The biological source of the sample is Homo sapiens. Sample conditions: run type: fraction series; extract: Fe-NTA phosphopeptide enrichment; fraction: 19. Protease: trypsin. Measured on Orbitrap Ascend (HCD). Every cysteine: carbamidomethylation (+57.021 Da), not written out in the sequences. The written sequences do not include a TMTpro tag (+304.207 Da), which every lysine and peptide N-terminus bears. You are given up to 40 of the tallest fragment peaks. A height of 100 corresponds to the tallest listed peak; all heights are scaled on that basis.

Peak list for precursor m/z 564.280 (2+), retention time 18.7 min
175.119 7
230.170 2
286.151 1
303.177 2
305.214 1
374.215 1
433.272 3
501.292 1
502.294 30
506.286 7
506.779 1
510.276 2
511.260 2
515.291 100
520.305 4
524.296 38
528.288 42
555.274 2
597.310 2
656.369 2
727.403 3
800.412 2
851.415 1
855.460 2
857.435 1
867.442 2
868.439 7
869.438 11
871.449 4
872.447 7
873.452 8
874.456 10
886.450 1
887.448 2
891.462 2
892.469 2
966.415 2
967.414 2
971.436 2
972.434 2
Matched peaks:
  175.119 y1
  303.177 y2
  374.215 y3
  528.288 y5
  433.272 b1
  286.151 y2-NH3
  511.260 y5-NH3
  597.310 y6-H3PO4
  502.294 b2-H3PO4
  656.369 b4-H3PO4
  727.403 b5-H3PO4
  855.460 b6-H3PO4
  515.291 prec-H3PO4++
  555.274 prec-H2O++
  305.214 cleaved tag
Assignment: QS[+79.9663]PGAQR
Estimated confidence: near certain, 99%
Lower-ranked matches: n/a
Mods: phosphorylation on S2
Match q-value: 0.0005
Precursor neutral mass: 1126.545 Da